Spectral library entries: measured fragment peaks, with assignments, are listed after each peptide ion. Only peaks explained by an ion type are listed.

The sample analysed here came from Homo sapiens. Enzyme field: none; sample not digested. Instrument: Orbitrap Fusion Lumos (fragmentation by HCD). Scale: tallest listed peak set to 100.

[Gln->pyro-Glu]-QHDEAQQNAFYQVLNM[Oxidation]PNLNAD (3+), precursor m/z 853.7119
120.081	46	imm F
136.076	51	imm Y
158.092	16	int(NA-28)
186.087	7	int(NA)
200.140	9	int(QV-28)
205.081	17	y2
212.103	22	int(PN)
228.134	18	int(QV)
249.098	7	b2
292.128	30	int(YQ)
299.171	8	int(LNA)
319.126	7	y3
325.186	16	int(PNL)
346.637	7	b6^2
364.126	11	b3
391.198	9	int(YQV)
439.198	13	int(FYQ)
439.230	23	int(PNLN)
467.686	22	b8^2
474.239	8	int(VLNM[Oxidation])
493.168	20	b4
503.206	26	b9^2
510.268	21	int(PNLNA)
564.205	19	b5
576.739	11	b10^2
626.278	21	y6-17
643.303	26	y6
692.258	34	b6
820.320	21	b7
917.345	8	b8-17
934.366	39	b8
988.376	10	b9-17
1005.403	100	b9
1124.474	12	a10
1135.446	12	b10-17
1152.464	62	b10
1315.532	21	b11
1443.585	19	b12
1542.667	9	b13
Chance of being right: 99%

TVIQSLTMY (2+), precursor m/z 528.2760
136.076	19	imm Y
173.128	100	a2
182.081	30	y1
185.165	4	int(VI-28)
201.123	32	b2
205.100	2	int(TM-28)
213.160	2	int(VI)
215.139	3	int(LT)
233.095	2	int(TM)
242.150	4	int(IQ)
284.160	2	int(SLT-18)
302.171	2	int(SLT)
313.122	6	y2
329.181	2	int(IQS)
442.266	2	b4
743.428	2	b7
Chance of being right: 95%